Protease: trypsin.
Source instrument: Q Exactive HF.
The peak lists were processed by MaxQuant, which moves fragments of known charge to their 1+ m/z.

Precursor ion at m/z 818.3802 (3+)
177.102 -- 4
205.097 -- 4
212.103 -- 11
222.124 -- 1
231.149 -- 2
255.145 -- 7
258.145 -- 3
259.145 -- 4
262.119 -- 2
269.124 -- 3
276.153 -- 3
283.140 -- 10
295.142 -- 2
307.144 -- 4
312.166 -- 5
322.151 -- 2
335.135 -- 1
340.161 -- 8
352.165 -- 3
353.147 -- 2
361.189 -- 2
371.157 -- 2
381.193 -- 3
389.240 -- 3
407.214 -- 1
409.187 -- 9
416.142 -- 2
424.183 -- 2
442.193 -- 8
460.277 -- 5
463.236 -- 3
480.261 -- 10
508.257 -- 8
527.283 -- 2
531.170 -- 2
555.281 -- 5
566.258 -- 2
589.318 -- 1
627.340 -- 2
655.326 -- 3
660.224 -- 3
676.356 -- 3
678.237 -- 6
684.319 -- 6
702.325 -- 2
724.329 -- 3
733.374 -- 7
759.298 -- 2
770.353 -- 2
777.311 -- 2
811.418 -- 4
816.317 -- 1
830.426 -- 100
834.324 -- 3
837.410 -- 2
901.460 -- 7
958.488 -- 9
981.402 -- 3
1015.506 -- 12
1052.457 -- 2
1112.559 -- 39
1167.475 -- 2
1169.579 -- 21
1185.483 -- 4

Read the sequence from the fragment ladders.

A neutral mass of 2452.119 Da follows from the precursor at m/z 818.3802 with charge 3+.

y ions, from the C-terminus, starting at water plus a proton (19.018):
y2 276.153: +257.135 = a gap (could be A + W, or E + K, or R + T, in either order)
y3 389.240: +113.087 = L/I
y4 460.277: +71.037 = A
y5 589.318: +129.041 = E
y6 676.356: +87.038 = S
y7 733.374: +57.018 = G
y8 830.426: +97.052 = P
y9 901.460: +71.034 = A
y10 958.488: +57.028 = G
y11 1015.506: +57.018 = G
y12 1112.559: +97.053 = P
y13 1169.579: +57.020 = G
Last y ion to MH+: 1283.55 = a gap of unknown composition

Start at 1.007 (a proton) and follow the b series from the N-terminus:
b2 205.097: +204.090 = a gap (could be F + G, in either order)
b3 352.165: +147.068 = F
b4 409.187: +57.022 = G
b5 508.257: +99.070 = V
b6 655.326: +147.069 = F
b7 770.353: +115.027 = D
b 1185.483: +415.130 = a gap of unknown composition

Between the cleavages of b 1185.483 and y 1169.579, by the precursor mass: 99.07 = V

Putting the steps together: [gap 204.090]FGVFD[gap 415.130]VGPGGAPGSEAL[gap 257.135]. This is not a full sequence. Read L as L or I.

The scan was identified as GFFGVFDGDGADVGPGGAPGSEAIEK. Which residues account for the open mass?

204.090 Da is GF, whose residues add up to 204.090.
415.130 Da is GDGAD, whose residues add up to 415.134.
257.135 Da is EK, whose residues add up to 257.138.
Total: 2452.118 Da calculated, 2452.119 Da from the precursor.

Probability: 99%
Peak assignments:
177.102  a2
205.097  b2
212.103  int. GPG
258.145  y2-H2O
269.124  int. GPGG
276.153  y2
283.140  int. PGGA
295.142  int. FF
352.165  b3
371.157  int. PGSE
381.193  a4
389.240  y3
409.187  b4
442.193  int. PGSEA
460.277  y4
480.261  a5
508.257  b5
555.281  int. PGSEAI
589.318  y5
655.326  b6
676.356  y6
733.374  y7
770.353  b7
830.426  y8
901.460  y9
958.488  y10
981.402  b10-H2O
1015.506  y11
1052.457  b11-H2O
1112.559  y12
1167.475  b12-H2O
1169.579  y13
1185.483  b12